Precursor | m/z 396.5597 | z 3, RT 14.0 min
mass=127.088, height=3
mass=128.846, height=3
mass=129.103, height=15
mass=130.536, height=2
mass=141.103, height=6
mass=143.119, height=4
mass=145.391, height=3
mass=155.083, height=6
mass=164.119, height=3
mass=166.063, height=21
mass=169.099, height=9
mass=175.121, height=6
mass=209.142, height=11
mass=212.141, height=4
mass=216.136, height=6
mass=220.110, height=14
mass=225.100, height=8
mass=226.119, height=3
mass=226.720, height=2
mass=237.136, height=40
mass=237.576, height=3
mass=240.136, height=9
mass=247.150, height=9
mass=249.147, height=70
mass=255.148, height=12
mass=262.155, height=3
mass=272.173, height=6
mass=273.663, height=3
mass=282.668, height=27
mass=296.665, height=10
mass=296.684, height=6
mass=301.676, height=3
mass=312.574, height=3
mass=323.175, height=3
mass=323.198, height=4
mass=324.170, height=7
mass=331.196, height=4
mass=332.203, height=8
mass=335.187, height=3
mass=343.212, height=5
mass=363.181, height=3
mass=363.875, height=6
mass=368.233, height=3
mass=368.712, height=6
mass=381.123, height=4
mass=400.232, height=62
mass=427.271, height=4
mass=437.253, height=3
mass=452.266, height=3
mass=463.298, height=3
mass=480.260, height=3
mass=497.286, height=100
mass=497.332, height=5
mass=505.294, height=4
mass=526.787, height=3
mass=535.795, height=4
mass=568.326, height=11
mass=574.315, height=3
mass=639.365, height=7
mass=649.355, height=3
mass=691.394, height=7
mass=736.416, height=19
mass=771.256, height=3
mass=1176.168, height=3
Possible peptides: {"VHSKPAAPGAPR": "near certain"}
Modifications: none
Chemical formula: C52H86N18O14
Calculated mass: 1186.6571 Da
Precursor mass error: +0.2 ppm
Intensity explained: 69%
Cleavages seen: 10 of 11
Order taken from the database: V1-H2
Ion assignments: internal-PG-CO 127.09, internal-PA-CO 141.10, internal-PG 155.08, internal-PA 169.10, y1 175.12, a2 209.14, internal-SK 216.14, internal-HS 225.10, internal-APG 226.12, b2 237.14, internal-PAA 240.14, y5^2 249.15, y2-NH3 255.15, y2 272.17, b6-H2O^2 301.68, internal-PGAP 323.18, b3 324.17, y3 343.21, internal-KPAA 368.23, y8^2 368.71, y4 400.23, b4 452.27, y5-NH3 480.26, y5 497.29, y11-H2O^2 535.80, y6 568.33, y7 639.37, b7 691.39, y8 736.42

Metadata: The sample was taken from Trichoplusia ni. Human UBR4/KCMF1/CALM1 E4 ubiquitin ligase complexes (wild type and deletions of the KCMF1 ZZ-DZB domain, the UBR4 BS2 domain or the UBR4 UBL domain) were purified from insect cells. LC-MS identified insect proteins that copurify with the complexes, looking for proteins lost on domain deletion. Digests with three proteases were used to map the native N-termini of the copurified proteins. Each run is a combined search result covering several complex variants. Experimental condition: strain: High Five cells; material: purified recombinant human UBR4/KCMF1/CALM1 complex with copurified insect proteins; extract: HisTrap affinity and size-exclusion purification. The enzyme used for digestion was trypsin. Acquisition details: instrument Orbitrap Exploris 480, fragmentation HCD.